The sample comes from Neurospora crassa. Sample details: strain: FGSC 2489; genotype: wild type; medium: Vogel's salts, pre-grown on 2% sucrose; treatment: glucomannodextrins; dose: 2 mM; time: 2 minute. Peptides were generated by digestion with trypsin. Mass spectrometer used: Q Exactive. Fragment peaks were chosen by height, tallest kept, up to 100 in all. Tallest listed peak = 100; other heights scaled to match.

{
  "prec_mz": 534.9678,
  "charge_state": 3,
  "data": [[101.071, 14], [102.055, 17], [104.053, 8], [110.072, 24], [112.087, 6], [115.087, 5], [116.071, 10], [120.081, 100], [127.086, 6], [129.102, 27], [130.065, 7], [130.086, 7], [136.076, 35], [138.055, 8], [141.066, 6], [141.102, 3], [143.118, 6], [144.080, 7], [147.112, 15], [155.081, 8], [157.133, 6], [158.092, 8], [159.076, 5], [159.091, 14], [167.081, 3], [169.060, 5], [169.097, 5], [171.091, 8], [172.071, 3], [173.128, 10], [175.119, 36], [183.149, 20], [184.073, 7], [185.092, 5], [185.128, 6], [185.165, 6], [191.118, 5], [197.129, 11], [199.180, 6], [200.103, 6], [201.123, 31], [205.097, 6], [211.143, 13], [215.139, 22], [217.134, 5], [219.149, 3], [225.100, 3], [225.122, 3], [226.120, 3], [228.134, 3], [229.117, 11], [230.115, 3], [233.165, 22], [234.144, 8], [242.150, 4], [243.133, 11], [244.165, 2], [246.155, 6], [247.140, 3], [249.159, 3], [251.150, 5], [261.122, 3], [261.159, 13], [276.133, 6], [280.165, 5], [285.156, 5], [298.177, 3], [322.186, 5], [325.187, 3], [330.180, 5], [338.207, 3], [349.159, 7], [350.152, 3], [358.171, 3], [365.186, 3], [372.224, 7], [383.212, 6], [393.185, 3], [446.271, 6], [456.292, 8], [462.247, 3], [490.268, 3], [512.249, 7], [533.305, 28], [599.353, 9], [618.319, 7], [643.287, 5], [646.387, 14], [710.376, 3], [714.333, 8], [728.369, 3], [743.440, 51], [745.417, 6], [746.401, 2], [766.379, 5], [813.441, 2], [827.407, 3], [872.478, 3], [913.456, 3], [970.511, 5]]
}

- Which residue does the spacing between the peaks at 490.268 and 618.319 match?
  The gap equals 128.051 and corresponds to glutamine (Q), which has a residue mass of 128.059.

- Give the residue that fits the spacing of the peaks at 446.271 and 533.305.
  Peak-to-peak difference 87.034; matches serine (S), residue mass 87.032.

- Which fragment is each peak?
  y(1) at 175.119, y(2) at 246.155, y(4) at 446.271, y(5) at 533.305, y(6) at 646.387, y(7) at 743.440, y(7)++ at 372.224, y(8) at 872.478, b(2) at 261.159, b(5) at 490.268, b(6) at 618.319, y(1)-NH3 at 158.092, b(3)-H2O at 330.180, a(2) at 233.165, int(SAA) at 230.115, int(PLS-H2O) at 280.165, int(PLS) at 298.177, int(SAAQ) at 358.171, Imm-Q at 101.071, Imm-E at 102.055, Imm-R-NH3 at 112.087, Imm-F at 120.081

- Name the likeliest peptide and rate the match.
  #1 LFSAAQLEPLSLSAR [firm]

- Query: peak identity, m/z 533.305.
  Peak m/z 533.305 -> y(5): the last 5 residues (SLSAR), charge 1+.

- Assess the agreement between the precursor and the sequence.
  Calculated m/z 534.9665 implies an error of +2.4 ppm.

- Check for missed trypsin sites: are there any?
  None present.